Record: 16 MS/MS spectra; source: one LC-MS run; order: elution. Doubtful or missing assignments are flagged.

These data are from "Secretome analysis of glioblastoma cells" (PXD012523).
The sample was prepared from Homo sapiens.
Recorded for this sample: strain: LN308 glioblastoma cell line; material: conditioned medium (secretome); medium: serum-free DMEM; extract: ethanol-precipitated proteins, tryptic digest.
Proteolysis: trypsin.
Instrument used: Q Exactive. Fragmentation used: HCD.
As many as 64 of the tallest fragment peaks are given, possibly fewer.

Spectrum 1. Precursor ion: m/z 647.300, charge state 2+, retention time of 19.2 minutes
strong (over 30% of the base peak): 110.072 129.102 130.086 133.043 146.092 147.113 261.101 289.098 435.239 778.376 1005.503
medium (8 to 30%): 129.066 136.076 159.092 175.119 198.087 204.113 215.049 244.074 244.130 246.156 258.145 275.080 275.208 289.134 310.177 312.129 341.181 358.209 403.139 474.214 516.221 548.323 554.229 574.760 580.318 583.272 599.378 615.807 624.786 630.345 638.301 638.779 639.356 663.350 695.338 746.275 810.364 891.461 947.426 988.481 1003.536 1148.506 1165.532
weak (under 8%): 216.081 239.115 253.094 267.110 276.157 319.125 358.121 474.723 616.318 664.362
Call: [+57.0215]-AC[+57.0215]NLDDIC[+57.0215]KK
Match confidence: fairly confident, 90%
Runners-up: none in contention
Calculated mass: 1292.5853 Da; Matched intensity: 57%; Bonds covered: 9 of 9; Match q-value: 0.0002; Organism: Homo sapiens
Peak identities:
y1-18	129.10
y8	1005.50
y1	147.11
y6	778.38
b2	289.10
y1-17	130.09
y3	435.24
immonium C(cam)	133.04
a2	261.10
internal C[+57.0215]K	289.13
y7	891.46
b3	403.14
y5	663.35
y9	1165.53
y9^2	583.27
y4	548.32
y2	275.21
y8-17	988.48
b1	129.07
parent-18^2	638.30
internal C[+57.0215]N	275.08
y9-17^2	574.76
b6	746.28
b4	516.22
y9-17	1148.51

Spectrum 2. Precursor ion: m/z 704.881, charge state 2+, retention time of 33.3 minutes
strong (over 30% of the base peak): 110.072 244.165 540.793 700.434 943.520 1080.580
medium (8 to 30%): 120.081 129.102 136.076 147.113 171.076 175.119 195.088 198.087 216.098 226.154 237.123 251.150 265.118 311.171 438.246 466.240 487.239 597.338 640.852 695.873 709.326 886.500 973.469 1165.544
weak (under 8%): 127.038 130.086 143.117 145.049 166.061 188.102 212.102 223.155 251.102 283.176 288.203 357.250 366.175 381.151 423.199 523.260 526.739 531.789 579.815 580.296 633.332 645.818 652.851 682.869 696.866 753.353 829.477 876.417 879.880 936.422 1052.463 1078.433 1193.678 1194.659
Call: [+57.0215]-ASLHGGEPTTIIR
Match confidence: leaning, 80%
Runners-up: none in contention
Peak identities:
y9	943.52
y10^2	540.79
immonium H	110.07
y10	1080.58
y6	700.43
b2-18	198.09
y8	886.50
y1	175.12
b4	466.24
b2	216.10
b3-18	311.17
a4	438.25
b7	709.33
parent-18^2	695.87
y12^2	640.85
internal HG	195.09
internal LH	251.15
y11^2	597.34
b5	523.26
y10-18^2	531.79
internal LH-28	223.16
internal HGGE	381.15
a2	188.10
y7	829.48
y2	288.20

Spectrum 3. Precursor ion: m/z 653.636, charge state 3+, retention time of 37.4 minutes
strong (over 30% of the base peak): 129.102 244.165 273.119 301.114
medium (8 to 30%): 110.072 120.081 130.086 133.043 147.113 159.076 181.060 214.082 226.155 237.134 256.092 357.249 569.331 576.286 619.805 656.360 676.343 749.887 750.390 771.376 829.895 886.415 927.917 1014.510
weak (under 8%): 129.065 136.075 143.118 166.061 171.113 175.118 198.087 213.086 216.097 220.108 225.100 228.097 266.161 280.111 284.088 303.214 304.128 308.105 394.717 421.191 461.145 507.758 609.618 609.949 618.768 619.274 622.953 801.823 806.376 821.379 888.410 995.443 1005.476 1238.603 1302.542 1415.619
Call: [+57.0215]-NEC[+57.0215]FLSHKDDSPDLPK
Match confidence: leaning, 65%
Runners-up: NE[+57.0215]C[+57.0215]FLSHKDDSPDLPK (doubtful, 10%)
Localization is not certain.
Peak identities (first sequence):
y2	244.17
a2	273.12
y1-18	129.10
b2	301.11
y14^2	829.90
y1	147.11
y3	357.25
y2-18	226.16
immonium H	110.07
y8	886.42
y6	656.36
immonium C(cam)	133.04
immonium F	120.08
y13^2 13C	750.39
y12^2	676.34
y13^2	749.89
y9	1014.51
y1-17	130.09
y11^2	619.81
y10^2	576.29
y5	569.33
internal PD	213.09
b3	461.15
internal C[+57.0215]F	308.11
b2-17	284.09
internal SH	225.10
internal C[+57.0215]F-28	280.11
y9^2	507.76
y14-17^2	821.38
b13^2	801.82
y11	1238.60
internal HK	266.16
internal C[+57.0215]FL	421.19

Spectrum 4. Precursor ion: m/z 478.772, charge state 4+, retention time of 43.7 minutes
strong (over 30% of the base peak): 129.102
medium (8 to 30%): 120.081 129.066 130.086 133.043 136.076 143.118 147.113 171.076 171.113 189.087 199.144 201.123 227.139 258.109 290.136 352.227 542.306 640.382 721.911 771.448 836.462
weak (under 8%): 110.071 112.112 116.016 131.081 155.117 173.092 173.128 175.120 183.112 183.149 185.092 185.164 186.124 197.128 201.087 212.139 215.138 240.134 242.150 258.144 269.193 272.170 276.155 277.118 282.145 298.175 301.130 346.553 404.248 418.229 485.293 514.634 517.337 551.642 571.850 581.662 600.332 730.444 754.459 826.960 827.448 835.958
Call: IGAEVYHNLK[+57.0215]NVIKEK
Match confidence: tentative, 50%
Runners-up: IGAEVYH[+57.0215]NLKNVIKEK (doubtful, 20%)
Localization is not certain.
Peak identities (first sequence):
y1-18	129.10
y11^2	721.91
internal GAE	258.11
y10^2	640.38
b2	171.11
y12^2	771.45
y1	147.11
immonium Y	136.08
y1-17	130.09
y13^2 13C	836.46
a2	143.12
y13^2	835.96
y2	276.16
y13-17^2	827.45
y6	730.44
y3	404.25
y15^3	600.33
y2-18	258.14
y4	517.34
immonium H	110.07
y9^2	571.85
b3	242.15
y12^3	514.63
y13-18^2	826.96

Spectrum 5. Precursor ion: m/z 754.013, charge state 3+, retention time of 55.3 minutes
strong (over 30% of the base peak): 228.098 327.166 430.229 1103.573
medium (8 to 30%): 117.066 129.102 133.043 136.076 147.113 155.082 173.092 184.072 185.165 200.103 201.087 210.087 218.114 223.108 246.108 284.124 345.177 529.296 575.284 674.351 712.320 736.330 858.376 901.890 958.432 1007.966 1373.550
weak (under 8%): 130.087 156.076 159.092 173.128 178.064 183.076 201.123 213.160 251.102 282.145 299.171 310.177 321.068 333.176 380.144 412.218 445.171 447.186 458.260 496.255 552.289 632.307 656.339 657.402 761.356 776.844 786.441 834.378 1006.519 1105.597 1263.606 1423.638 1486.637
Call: [+57.0215]-STVISYEC[+57.0215]C[+57.0215]PGYEKVPGEK
Match confidence: leaning, 70%
Runners-up: none in contention
Peak identities:
y4	430.23
b2-18	228.10
b3-18	327.17
y10	1103.57
y15^2	901.89
b2	246.11
b3	345.18
y16^2	958.43
internal PG	155.08
immonium Y	136.08
y1-18	129.10
internal PGYEKV	674.35
y14^2	858.38
a2	218.11
a1	117.07
y1	147.11
y12^2	712.32
y5	529.30
internal SY-28	223.11
internal PGYEK	575.28
internal VI-28	185.17
immonium C(cam)	133.04
y17^2	1007.97
internal PGE	284.12
y13^2	776.84
internal SY	251.10
internal TV	201.12
y11	1263.61
internal SYE	380.14
y10^2	552.29
y12	1423.64
y7	786.44
y11^2	632.31
y4-18	412.22
y3	333.18
internal C[+57.0215]C[+57.0215]	321.07
b4	458.26
internal VI	213.16
y9	1006.52
y1-17	130.09
internal TV-28	173.13
internal PGYE	447.19

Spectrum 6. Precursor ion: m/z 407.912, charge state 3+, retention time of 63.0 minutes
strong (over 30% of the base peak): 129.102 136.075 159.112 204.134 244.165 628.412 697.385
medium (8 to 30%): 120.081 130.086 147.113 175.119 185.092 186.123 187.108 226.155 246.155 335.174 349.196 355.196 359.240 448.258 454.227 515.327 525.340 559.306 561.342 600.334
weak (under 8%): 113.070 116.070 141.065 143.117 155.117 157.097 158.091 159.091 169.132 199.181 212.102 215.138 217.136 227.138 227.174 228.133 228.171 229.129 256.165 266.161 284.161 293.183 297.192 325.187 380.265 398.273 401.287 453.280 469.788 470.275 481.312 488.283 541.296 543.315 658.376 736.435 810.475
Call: [+26.0157]-TGVKLPGGLEPK
Match confidence: fairly confident, 85%
Runners-up: none in contention
Calculated mass: 1220.7129 Da; Matched intensity: 49%; Bonds covered: 10 of 11; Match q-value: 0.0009; Organism: Homo sapiens
Peak identities:
y1-18	129.10
y2	244.17
y7	697.39
y1	147.11
y6	600.33
y7^2	349.20
internal PGGLE	454.23
b2	185.09
y3^2	187.11
y3-18	355.20
y1-17	130.09
y2-18	226.16
b5	525.34
internal GVKL	398.27
internal LPGG	325.19
a2	157.10
y8	810.48
b8	736.44
y5	543.32
internal PGG	212.10
y2-17	227.14
y9^2	469.79
a3	256.17
b3	284.16
internal GGL	228.13

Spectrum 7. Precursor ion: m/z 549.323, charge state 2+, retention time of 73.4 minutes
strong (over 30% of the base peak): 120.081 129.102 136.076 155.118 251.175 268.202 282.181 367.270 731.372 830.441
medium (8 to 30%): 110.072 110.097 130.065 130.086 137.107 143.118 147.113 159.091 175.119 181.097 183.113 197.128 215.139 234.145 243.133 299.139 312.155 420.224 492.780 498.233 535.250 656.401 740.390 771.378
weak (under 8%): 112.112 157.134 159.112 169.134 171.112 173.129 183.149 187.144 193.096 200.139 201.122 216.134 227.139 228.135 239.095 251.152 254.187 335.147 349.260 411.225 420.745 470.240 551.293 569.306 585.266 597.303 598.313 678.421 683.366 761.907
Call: [+26.0157]-IKVPVDWSK
Match confidence: leaning, 80%
Runners-up: none in contention
Peak identities:
y6	731.37
b2-17	251.18
y7	830.44
y1-18	129.10
b2	268.20
b3	367.27
y1	147.11
y3	420.22
internal PVD	312.16
y2	234.15
immonium W	159.09
y1-17	130.09
y4	535.25
internal VP	197.13
internal PVDW	498.23
internal PVDWS	585.27
a1	112.11
internal VP-28	169.13
b3-18	349.26
b6	678.42
y2-18	216.13
internal VPVD	411.23

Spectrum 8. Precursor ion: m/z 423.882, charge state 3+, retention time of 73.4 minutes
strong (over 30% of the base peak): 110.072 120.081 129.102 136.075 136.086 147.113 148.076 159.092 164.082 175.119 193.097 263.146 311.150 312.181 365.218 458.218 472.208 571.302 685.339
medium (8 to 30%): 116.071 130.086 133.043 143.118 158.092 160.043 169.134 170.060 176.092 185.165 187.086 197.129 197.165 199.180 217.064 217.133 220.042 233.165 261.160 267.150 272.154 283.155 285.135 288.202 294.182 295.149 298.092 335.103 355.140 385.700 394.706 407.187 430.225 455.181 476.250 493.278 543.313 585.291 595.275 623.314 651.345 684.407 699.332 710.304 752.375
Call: [+26.0157]-HFFINIC[+57.0215]HR
Match confidence: fairly confident, 85%
Runners-up: none in contention
Calculated mass: 1268.6237 Da; Matched intensity: 48%; Bonds covered: 8 of 8; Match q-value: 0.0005; Organism: Homo sapiens
Peak identities:
b3	458.22
y1	175.12
y3	472.21
b2	311.15
immonium F	120.08
immonium H	110.07
y2	312.18
b1	164.08
a1	136.09
b4	571.30
b5	685.34
y4	585.29
a3	430.23
a2	283.16
y5	699.33
internal FI-28	233.17
immonium C(cam)	133.04
y1-17	158.09
internal FI	261.16
y2-17	295.15
y3-17	455.18

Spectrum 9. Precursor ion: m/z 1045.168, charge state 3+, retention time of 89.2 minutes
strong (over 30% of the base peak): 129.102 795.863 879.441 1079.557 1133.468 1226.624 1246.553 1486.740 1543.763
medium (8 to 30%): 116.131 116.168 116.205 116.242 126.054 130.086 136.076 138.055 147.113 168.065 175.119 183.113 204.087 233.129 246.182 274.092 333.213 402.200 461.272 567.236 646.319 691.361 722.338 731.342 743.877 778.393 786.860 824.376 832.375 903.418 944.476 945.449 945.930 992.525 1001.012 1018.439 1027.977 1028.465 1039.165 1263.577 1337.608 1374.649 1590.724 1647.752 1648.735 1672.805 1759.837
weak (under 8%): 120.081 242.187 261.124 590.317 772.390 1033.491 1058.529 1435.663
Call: [+26.0157]-VGFC[+57.0215]RGEADDLKSEGPYFSLTSTEQSVK
Match confidence: fairly confident, 90%
Runners-up: none in contention
Calculated mass: 3132.4710 Da; Matched intensity: 86%; Bonds covered: 22 of 27; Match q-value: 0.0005; Organism: Homo sapiens
Peak identities:
y1-18	129.10
b11	1246.55
b10	1133.47
y10	1079.56
y14	1543.76
y13	1486.74
y8	879.44
b14^2	795.86
y11	1226.62
y1	147.11
y18^2	1001.01
b9	1018.44
y16	1759.84
b23-18^2	1263.58
b13^2	731.34
y9	992.53
b7	832.38
y7	778.39
parent-18^3	1039.17
y3	333.21
b15^2	824.38
b12	1374.65
b10^2	567.24
b14-18^2	786.86
b8	903.42
b13-18^2	722.34
y17^2	944.48
y4	461.27
y1-17	130.09
b2	183.11
y15	1672.81
y2	246.18
y6	691.36
b5	646.32
internal PY-28	233.13
y13^2	743.88
b18^2	1027.98
immonium Y	136.08
b15	1647.75
internal KSEG	402.20
b14	1590.72
y19^2	1058.53
immonium F	120.08
b26-18^2	1435.66
y14^2	772.39
y5	590.32
internal LK	242.19
internal PY	261.12

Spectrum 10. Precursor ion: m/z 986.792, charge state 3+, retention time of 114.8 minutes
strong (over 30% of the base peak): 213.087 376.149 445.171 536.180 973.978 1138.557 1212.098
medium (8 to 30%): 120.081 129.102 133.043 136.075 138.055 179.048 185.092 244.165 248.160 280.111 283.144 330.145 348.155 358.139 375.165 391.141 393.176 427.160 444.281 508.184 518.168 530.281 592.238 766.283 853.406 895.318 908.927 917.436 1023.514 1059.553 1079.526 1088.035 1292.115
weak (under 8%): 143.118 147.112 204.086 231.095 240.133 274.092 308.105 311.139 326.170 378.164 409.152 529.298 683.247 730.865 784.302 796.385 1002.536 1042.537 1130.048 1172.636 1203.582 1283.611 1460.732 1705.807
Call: [+26.0157]-EGYC[+57.0215]FTEVLQNMC[+57.0215]QIGSSNRNPVTK
Match confidence: fairly confident, 90%
Runners-up: none in contention
Calculated mass: 2957.3470 Da; Matched intensity: 79%; Bonds covered: 17 of 24; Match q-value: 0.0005; Organism: Homo sapiens
Peak identities:
b2	213.09
y20^2	1138.56
b3	376.15
y17^2	973.98
b4	536.18
y21^2	1212.10
y18^2	1023.51
immonium Y	136.08
y16^2	917.44
a3	348.16
y19^2	1088.04
immonium C(cam)	133.04
y10	1059.55
a2	185.09
immonium F	120.08
y4	444.28
y2	248.16
b6-18	766.28
y15^2	853.41
a4	508.18
y22^2	1292.12
y1-18	129.10
y16-17^2	908.93
b4-18	518.17
y10^2	530.28
internal C[+57.0215]F-28	280.11
internal C[+57.0215]FT-18	391.14
y19-17^2	1079.53
b3-18	358.14
y11	1172.64
y21-17^2	1203.58
y13	1460.73
y1	147.11
internal C[+57.0215]F	308.11
y20-17^2	1130.05
y14^2	796.39
internal TE	231.10
b5	683.25
b6	784.30
y13^2	730.87
internal C[+57.0215]FT	409.15
y9	1002.54
internal FTE	378.16
y15	1705.81

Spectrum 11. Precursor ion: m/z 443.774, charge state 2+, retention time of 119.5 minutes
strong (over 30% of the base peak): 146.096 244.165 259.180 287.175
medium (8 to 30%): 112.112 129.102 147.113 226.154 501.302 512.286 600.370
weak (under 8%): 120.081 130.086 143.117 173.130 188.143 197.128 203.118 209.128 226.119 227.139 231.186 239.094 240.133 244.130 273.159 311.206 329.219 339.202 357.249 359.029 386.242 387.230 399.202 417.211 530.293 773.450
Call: no peptide assigned

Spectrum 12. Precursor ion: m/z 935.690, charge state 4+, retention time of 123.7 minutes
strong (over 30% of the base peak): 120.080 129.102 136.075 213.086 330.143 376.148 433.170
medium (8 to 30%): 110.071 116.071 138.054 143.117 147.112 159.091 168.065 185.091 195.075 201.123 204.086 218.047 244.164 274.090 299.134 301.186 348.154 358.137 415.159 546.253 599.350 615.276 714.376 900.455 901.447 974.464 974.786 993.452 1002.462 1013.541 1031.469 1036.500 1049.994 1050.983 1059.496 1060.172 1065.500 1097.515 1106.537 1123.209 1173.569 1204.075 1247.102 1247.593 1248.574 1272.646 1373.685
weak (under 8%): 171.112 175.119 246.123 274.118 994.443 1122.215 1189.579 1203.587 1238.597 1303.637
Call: [+26.0157]-EGYGLSWNSNLSGHLLSASDDHTVC[+57.0215]LWDINAGPK
Match confidence: fairly confident, 85%
Runners-up: none in contention
Calculated mass: 3738.7373 Da; Matched intensity: 70%; Bonds covered: 22 of 33; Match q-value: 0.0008; Organism: Homo sapiens
Peak identities:
b2	213.09
b4	433.17
immonium Y	136.08
b3	376.15
y1-18	129.10
b3-18	358.14
y29^3	1065.50
y23^2 13C	1247.59
y10	1173.57
b4-18	415.16
a2	185.09
y8	900.46
a3	348.15
immonium W	159.09
y11	1272.65
y18^2	993.45
immonium H	110.07
y27^3	974.46
y2	244.16
internal GL-28	143.12
y6	599.35
y3	301.19
y23^2	1247.10
y28^3	1036.50
y7	714.38
b5	546.25
y19^2	1049.99
y20^2	1106.54
b6-18	615.28
y9	1013.54
y12	1373.69
b2-18	195.08
internal LS	201.12
y1	147.11
internal SW-28	246.12
internal SW	274.12
y22^2	1203.59
y24^2	1303.64
internal GL	171.11
y31^3	1122.22

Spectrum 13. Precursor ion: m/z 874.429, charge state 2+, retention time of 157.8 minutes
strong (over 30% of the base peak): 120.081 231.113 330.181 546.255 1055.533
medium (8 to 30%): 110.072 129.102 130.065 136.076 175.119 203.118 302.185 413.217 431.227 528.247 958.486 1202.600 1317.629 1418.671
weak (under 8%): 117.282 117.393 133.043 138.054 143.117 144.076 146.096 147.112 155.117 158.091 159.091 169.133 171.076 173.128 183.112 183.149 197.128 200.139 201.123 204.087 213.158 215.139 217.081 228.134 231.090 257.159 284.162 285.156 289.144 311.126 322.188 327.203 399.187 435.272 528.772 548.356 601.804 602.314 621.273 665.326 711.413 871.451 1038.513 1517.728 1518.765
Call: [+26.0157]-FGVTDFPSC[+57.0215]YLLFR
Match confidence: fairly confident, 90%
Runners-up: none in contention
Calculated mass: 1746.8440 Da; Matched intensity: 79%; Bonds covered: 12 of 13; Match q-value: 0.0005; Organism: Homo sapiens
Peak identities:
b2	231.11
y8	1055.53
b5	546.26
immonium F	120.08
b3	330.18
y9	1202.60
y11	1418.67
a2	203.12
y10	1317.63
immonium Y	136.08
b5-18	528.25
y1	175.12
a3	302.19
b4	431.23
y7	958.49
b4-18	413.22
internal VT	201.12
y6	871.45
internal TD	217.08
y2	322.19
internal VT-18	183.11
y3	435.27
y8-17	1038.51
y4	548.36
immonium C(cam)	133.04
internal VT-28	173.13
y5	711.41
a1	146.10
y9^2	601.80
internal PSC[+57.0215]YL	621.27
y1-17	158.09

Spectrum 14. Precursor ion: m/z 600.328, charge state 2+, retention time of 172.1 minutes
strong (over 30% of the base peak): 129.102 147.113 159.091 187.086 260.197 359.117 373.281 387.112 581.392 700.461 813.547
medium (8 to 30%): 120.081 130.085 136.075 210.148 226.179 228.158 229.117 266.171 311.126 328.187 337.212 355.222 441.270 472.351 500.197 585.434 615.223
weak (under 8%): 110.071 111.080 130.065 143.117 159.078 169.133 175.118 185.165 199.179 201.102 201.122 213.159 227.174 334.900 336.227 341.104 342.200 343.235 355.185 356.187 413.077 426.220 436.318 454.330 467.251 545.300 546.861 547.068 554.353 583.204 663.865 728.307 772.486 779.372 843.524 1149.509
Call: C[+39.9949]GWLDLVLLK
Match confidence: leaning, 70%
Runners-up: none in contention
Peak identities:
immonium W	159.09
b3	387.11
y6	700.46
y1	147.11
y1-18	129.10
a3	359.12
y3	373.28
y7	813.55
y2	260.20
internal DLV	328.19
y5	585.43
internal LDLV	441.27
b5	615.22
y1-17	130.09
y4	472.35
internal LD	229.12
b4	500.20
internal LL	227.17
b6	728.31
internal LD-28	201.12
internal LV	213.16
internal LL-28	199.18
internal LDL	342.20
internal LV-28	185.17

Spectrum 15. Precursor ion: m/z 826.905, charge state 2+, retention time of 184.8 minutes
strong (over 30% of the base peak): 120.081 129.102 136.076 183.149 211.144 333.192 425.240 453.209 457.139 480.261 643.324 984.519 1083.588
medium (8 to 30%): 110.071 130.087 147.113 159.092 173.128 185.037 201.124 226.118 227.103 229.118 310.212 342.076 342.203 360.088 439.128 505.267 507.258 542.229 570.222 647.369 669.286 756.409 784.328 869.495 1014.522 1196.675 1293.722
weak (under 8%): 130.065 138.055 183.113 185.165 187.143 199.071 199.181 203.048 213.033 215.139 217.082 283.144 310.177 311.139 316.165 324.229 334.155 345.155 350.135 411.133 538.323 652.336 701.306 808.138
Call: C[+39.9949]SEPLVDLIYFWK
Match confidence: leaning, 75%
Runners-up: none in contention
Peak identities:
internal PL-28	183.15
b4	457.14
y7	984.52
internal PL	211.14
y8	1083.59
y2	333.19
immonium F	120.08
y4	643.32
y1-18	129.10
immonium Y	136.08
internal PLVD	425.24
y3	480.26
immonium W	159.09
y1	147.11
b5	570.22
internal EP	227.10
y6	869.50
internal DLI	342.20
internal DL-28	201.12
y1-17	130.09
y10^2	647.37
b6	669.29
b3	360.09
b4-18	439.13
y5	756.41
internal DLIY	505.27
b3-18	342.08
y10	1293.72
internal DL	229.12
internal PLV	310.21
y9	1196.68
a5	542.23
b7	784.33
internal PLVDL	538.32
internal YF-28	283.14
internal FW	334.16
internal SE-18	199.07
b2-18	213.03
internal SE	217.08
a2	203.05
y2-17	316.17
internal YF	311.14

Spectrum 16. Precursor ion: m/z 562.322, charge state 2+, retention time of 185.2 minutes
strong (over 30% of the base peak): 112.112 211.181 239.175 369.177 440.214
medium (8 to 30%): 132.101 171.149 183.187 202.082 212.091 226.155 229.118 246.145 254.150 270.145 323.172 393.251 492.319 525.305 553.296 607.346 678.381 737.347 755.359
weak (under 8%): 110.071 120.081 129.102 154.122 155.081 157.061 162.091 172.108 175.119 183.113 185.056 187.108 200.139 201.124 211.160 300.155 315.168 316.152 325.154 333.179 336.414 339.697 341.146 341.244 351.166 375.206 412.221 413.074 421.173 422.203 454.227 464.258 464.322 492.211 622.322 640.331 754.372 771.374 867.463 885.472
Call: [+26.0157]-VLPGVDALSNI
Match confidence: fairly confident, 90%
Runners-up: none in contention
Calculated mass: 1122.6285 Da; Matched intensity: 55%; Bonds covered: 8 of 10; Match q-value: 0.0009; Organism: Homo sapiens
Peak identities:
a2	211.18
internal PGVDA	440.21
internal PGVD	369.18
b2	239.18
internal PGV	254.15
b6	607.35
y2-17	229.12
internal PGVDAL	553.30
b7	678.38
y2	246.15
y1	132.10
b5	492.32
b4	393.25
y9	885.47
y3	333.18
y3-18	315.17
y3-17	316.15
internal DAL	300.16
a5	464.32
y9-18	867.46